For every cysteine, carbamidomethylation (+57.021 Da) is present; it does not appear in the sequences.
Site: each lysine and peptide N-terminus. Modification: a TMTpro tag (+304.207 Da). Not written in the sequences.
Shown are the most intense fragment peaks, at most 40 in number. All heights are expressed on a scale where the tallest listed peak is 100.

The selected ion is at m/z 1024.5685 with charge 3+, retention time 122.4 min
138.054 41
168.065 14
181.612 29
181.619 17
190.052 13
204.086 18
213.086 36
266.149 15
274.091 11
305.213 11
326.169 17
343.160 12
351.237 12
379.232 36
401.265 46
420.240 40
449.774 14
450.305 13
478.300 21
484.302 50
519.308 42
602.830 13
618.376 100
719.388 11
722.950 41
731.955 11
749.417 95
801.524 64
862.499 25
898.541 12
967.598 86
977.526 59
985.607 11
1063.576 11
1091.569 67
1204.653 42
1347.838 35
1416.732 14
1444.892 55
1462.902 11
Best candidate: DVVMLDNLPDLPPALVPS[Phospho]PPKR, probability 99%
Calculated monoisotopic mass: 3070.6787 Da
Matched intensity: 80%
Backbone bonds with an ion: 10 of 21
Source protein: RNA polymerase II-associated protein 1 (RPAP1, Q9BWH6)
Location: 55-76
Neutral mass: 3070.684 Da
Stretches of unproven order: P9-D10, L11-S18, P19-R22
Fragment annotation: 618.376 b3; 749.417 b4; 967.598 y6-H3PO4; 1091.569 b7; 801.524 y4; 977.526 b6; 1444.892 y11-H3PO4; 484.302 y6-H3PO4++; 401.265 y4++; 1204.653 b8; 519.308 b2; 722.950 y11-H3PO4++; 420.240 b1; 213.086 PD internal; 379.232 LPPA internal; 1347.838 y10-H3PO4; 862.499 b5; 478.300 PPALV internal; 326.169 LPD internal; 266.149 PPA internal; 1416.732 b10; 343.160 LDN internal; 305.213 cleaved tag; 1063.576 a7

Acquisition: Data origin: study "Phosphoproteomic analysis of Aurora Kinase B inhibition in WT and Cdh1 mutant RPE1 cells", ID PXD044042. Sample from Homo sapiens. The study asks how inhibition of Aurora kinase B with barasertib changes protein phosphorylation in wild-type and Cdh1 mutant RPE1 cells. Conditions were multiplexed with TMT16 labelling, and phosphopeptides were enriched and analysed; both runs hold the pooled labelled mix. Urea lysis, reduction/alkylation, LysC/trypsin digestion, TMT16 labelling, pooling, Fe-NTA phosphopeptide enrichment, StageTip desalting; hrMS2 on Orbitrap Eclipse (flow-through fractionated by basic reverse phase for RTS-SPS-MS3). Recorded for this sample: strain: RPE1; material: cells; tmt mix: wild type and Cdh1 mutant, barasertib and untreated. The digesting enzyme was trypsin. The spectra come from Orbitrap Eclipse, and fragmentation was by HCD.